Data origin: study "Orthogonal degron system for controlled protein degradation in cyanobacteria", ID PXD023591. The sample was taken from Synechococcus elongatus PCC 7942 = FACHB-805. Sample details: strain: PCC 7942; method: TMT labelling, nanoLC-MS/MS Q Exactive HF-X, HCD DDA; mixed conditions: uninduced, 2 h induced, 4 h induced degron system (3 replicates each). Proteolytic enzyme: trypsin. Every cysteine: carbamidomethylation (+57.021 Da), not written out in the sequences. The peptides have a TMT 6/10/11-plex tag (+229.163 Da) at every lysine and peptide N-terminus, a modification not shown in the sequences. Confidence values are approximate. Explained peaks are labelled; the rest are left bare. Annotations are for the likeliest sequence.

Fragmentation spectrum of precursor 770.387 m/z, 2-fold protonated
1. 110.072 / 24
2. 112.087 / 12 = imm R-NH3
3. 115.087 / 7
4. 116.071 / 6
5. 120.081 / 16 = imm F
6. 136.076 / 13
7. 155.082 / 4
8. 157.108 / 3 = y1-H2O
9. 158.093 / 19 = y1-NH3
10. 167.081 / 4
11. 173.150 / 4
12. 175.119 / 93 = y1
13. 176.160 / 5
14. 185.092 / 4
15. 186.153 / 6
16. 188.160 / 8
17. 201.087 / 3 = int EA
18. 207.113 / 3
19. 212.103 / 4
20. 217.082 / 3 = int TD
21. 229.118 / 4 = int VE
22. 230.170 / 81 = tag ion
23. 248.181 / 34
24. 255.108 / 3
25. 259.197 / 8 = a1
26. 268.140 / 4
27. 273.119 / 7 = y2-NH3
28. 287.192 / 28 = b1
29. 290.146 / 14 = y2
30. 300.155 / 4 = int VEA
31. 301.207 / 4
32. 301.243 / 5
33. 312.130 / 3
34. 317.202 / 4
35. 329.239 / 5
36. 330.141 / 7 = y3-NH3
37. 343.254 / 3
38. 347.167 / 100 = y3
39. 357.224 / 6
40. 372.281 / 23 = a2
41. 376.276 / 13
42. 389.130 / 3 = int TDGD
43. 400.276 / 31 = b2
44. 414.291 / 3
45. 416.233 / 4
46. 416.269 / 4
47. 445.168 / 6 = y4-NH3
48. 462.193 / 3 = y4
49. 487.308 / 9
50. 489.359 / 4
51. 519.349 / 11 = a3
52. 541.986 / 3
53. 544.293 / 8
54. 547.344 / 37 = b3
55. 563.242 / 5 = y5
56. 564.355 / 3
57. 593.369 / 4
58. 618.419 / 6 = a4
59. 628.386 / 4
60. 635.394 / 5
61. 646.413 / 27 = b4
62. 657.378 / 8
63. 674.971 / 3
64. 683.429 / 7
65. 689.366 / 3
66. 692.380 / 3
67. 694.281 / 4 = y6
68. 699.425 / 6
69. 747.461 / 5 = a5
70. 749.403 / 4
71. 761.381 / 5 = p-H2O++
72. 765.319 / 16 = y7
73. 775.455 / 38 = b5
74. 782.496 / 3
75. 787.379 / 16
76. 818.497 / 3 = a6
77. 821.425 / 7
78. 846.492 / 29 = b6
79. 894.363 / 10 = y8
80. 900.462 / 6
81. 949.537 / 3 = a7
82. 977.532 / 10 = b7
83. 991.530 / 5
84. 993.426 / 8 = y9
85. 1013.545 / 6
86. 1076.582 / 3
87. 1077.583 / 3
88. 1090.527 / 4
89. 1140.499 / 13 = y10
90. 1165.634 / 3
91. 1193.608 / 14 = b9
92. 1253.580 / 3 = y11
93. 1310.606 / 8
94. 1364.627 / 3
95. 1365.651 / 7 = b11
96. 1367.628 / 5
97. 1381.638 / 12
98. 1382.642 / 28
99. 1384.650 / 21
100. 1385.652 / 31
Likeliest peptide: GLFVEAMTDGDR
Estimated confidence: confident
Modifications: only the fixed ones
Elemental formula: C63[13C]4H107N16[15N]O22S
Backbone bonds with an ion: 11 of 11
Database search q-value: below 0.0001
Measured neutral mass: 1538.759 Da
Order not shown by the fragments: none